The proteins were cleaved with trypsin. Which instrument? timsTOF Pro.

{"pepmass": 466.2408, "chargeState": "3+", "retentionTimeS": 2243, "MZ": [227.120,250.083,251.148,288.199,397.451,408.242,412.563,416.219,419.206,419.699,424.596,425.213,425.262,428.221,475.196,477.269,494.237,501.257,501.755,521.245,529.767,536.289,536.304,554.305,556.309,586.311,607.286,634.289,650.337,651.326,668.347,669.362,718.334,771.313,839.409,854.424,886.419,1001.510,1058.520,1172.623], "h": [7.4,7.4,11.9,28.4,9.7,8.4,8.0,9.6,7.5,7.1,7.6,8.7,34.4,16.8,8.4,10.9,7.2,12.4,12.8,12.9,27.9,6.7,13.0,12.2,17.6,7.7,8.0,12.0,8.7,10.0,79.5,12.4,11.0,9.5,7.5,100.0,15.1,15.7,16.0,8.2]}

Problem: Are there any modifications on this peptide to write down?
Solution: No, nothing to report.

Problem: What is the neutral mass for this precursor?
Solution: 1395.701 Da [(m/z − 1.00728) × 3].

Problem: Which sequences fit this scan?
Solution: AGPLGFWNEHLR (very strong)

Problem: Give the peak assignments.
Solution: 251.15 (int(HL)) | 288.20 (y2) | 408.24 (y3-17) | 419.21 (y6-17^2+) | 425.26 (y3) | 494.24 (int(NEHL)) | 501.26 (y7^2+) | 501.76 (y7^2+ 13C) | 521.25 (y8-17^2+) | 529.77 (y8^2+) | 536.29 (y4-18) | 554.31 (y4) | 586.31 (y9^2+) | 650.34 (y5-18) | 651.33 (y5-17) | 668.35 (y5) | 854.42 (y6) | 1001.51 (y7) | 1058.52 (y8)

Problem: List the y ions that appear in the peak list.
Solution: y2, y3, y4, y5, y6, y7, y8 and y9.

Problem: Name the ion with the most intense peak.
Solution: The peak at m/z 854.424 is y6: the last 6 residues (WNEHLR), charge 1+.